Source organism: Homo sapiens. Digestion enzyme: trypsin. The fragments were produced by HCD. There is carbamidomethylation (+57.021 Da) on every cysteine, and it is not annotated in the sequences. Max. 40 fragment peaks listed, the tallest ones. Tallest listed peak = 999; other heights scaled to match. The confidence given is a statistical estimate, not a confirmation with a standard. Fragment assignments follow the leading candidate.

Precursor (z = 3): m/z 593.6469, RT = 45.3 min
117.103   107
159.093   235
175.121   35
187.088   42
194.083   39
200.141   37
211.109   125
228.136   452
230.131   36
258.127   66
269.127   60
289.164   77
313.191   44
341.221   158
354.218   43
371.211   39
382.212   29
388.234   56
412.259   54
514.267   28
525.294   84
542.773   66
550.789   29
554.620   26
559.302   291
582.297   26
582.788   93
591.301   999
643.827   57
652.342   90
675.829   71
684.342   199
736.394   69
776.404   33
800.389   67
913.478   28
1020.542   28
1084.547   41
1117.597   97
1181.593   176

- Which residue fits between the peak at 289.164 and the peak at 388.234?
  The difference is 99.070, which corresponds to valine (V), residue mass 99.068.

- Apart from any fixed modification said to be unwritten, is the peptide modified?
  Yep: oxidation on M10.

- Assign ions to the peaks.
  591.30,y10++
228.14,b2
559.30,y10-CH4SO++
159.09,W immonium
684.34,y11++
1181.59,y10
341.22,b3
211.11,b2-NH3
1117.60,y10-CH4SO
582.79,y10-NH3++
652.34,y11-CH4SO++
525.29,y4
289.16,y2
675.83,y11-NH3++
736.39,y6-CH4SO
800.39,y6
258.13,internal AW
542.77,y9++
269.13,internal PGN
388.23,y3
412.26,b4
313.19,internal QLA
1084.55,y9
371.21,y3-NH3
200.14,a2
230.13,internal AW-CO
175.12,y1
776.40,y13++
382.21,internal PGNI
514.27,y8++
913.48,y7
1020.54,y9-CH4SO

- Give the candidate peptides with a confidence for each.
  VQLAWPGNIM(ox)QHVNR (prob. 0.99)